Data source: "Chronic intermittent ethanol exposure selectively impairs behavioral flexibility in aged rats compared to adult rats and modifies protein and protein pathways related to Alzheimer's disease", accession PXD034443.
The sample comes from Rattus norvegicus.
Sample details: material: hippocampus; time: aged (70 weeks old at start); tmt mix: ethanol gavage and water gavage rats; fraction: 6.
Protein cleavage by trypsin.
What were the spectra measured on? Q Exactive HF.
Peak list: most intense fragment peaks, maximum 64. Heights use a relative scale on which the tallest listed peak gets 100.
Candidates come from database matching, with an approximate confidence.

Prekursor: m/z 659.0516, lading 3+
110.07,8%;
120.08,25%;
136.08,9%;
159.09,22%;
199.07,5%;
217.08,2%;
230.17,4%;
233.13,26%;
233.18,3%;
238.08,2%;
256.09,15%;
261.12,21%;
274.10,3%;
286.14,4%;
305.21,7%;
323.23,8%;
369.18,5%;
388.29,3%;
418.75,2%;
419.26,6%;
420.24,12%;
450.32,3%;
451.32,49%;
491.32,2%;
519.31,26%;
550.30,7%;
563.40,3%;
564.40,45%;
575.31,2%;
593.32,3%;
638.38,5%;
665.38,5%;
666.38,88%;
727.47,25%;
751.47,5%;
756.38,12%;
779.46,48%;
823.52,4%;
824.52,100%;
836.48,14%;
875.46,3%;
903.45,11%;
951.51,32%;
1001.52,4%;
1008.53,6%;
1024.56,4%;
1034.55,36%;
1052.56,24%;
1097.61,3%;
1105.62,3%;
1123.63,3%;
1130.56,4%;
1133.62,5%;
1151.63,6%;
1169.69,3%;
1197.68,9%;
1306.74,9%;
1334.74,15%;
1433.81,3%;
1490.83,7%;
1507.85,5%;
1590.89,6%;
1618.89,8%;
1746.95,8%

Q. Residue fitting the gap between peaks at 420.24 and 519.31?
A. Observed 99.07, residue mass 99.07, matched to valine (V).

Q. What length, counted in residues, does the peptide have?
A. Number of residues: 12.

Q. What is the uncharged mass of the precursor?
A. 1974.133 Da, i.e. (m/z − 1.00728) × 3.

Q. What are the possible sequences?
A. [+304.2071]-DVFLGDTVPYIK[+304.2071]
Conf.: confident, 99%

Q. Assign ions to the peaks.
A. Imm-F (120.08); Imm-Y (136.08); int(DT-H2O) (199.07); int(DT) (217.08); int(PY-CO) (233.13); int(GDT-H2O) (256.09); int(PY) (261.12); int(GDT) (274.10); int(LGD) (286.14); tag ion (305.21); b1 (420.24); y1 (451.32); a2 (491.32); b2 (519.31); y2 (564.40); a3 (638.38); b3 (666.38); y3 (727.47); a4 (751.47); b4 (779.46); y4 (824.52); b5 (836.48); b6 (951.51); a7 (1024.56); b7-H2O (1034.55); b7 (1052.56); a8 (1123.63); b8-H2O (1133.62); b8 (1151.63)

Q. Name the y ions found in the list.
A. y1, y2, y3 and y4.

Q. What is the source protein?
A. PDZ domain-containing protein 8 (Pdzd8, D3ZXY2), residues 146 to 157.

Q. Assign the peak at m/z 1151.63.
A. The signal at m/z 1151.63 is annotated b8: the first 8 residues (DVFLGDTV), charge 1+.